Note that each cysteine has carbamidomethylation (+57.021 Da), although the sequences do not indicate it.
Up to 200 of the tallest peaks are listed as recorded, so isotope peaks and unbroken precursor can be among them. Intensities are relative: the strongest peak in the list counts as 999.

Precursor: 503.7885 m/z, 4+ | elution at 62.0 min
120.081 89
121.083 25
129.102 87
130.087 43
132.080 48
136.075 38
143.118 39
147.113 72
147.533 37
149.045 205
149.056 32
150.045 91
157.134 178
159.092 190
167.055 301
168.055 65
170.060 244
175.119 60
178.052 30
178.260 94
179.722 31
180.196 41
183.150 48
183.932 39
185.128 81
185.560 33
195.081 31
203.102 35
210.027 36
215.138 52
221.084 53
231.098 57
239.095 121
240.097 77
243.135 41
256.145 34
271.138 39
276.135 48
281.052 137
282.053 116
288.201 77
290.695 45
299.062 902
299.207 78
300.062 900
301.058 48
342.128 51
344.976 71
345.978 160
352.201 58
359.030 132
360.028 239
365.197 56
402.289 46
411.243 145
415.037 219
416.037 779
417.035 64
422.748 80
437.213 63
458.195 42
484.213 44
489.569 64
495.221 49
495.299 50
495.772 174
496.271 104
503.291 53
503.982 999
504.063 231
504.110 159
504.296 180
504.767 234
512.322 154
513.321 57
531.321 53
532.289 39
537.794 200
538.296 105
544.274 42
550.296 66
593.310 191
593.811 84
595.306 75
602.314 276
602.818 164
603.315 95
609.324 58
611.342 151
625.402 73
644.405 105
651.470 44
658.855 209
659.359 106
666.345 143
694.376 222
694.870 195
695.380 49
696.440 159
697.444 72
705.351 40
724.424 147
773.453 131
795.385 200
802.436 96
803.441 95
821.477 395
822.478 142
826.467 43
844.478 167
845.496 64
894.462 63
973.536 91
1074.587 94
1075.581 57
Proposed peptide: LKAQALAIETEAELERVK (prob. 0.99)
PTMs: none
Calculated mass: 2011.1314 Da
Precursor mass error: -3.2 ppm
Intensity explained: 24%
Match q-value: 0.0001
Protein match: Major vault protein (Mvp, Q9EQK5)
Location: 746-763
Order not shown by the fragments: L1-A5, R16-V17
What each peak is: 147.11 y1; 402.29 y3; 531.32 y4; 644.41 y5; 773.45 y6; 844.48 y7; 422.75 y7^2+; 973.54 y8; 1074.59 y9; 537.79 y9^2+; 602.31 y10^2+; 658.86 y11^2+; 694.38 y12^2+; 512.32 b5; 625.40 b6; 696.44 b7; 129.10 y1-H2O; 130.09 y1-NH3; 826.47 y7-H2O; 593.31 y10-H2O^2+; 495.30 b5-NH3; 611.34 b12-H2O^2+; 271.14 int(AQA); 513.32 b5 isotope; 538.30 y9^2+ isotope; 593.81 y10-H2O^2+ isotope; 602.82 y10^2+ isotope; 603.32 y10^2+ 2nd isotope; 659.36 y11^2+ isotope; 697.44 b7 isotope; 1075.58 y9 isotope

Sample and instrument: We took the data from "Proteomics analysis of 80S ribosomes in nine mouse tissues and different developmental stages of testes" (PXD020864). The sample derives from Mus musculus. Sample details: material: liver; time: adult; extract: 80S ribosome (monosome) proteins. Protease used: trypsin. Fragmentation was carried out by HCD, with Orbitrap Fusion Lumos as the instrument.